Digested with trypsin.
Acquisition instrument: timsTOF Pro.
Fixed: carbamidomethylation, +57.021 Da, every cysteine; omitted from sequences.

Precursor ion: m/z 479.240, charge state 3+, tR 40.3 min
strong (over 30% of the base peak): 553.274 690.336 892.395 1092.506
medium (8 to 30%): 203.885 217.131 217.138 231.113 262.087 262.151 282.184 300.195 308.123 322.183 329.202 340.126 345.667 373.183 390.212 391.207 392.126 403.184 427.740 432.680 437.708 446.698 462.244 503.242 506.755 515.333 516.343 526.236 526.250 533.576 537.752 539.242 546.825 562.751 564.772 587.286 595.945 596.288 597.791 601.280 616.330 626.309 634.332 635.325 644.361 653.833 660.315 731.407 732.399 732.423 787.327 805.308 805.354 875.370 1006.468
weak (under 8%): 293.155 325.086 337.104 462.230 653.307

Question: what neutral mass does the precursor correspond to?
In daltons, 1434.698, from (m/z − 1.00728) × 3.

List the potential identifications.
MIVSLSDHYQSR - 99%

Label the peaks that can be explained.
1092.506	y9+
892.395	y7+
553.274	y4+
690.336	y5+
503.242	y8++
596.288	y10++
537.752	y9-H2O++
390.212	y3+
300.195	internal IVS
345.667	y5++
262.151	y2+
340.126	internal SDH
875.370	y7-NH3+
446.698	y7++
587.286	y10-H2O++
217.138	a2+
805.354	y6+
403.184	y6++
373.183	y3-NH3+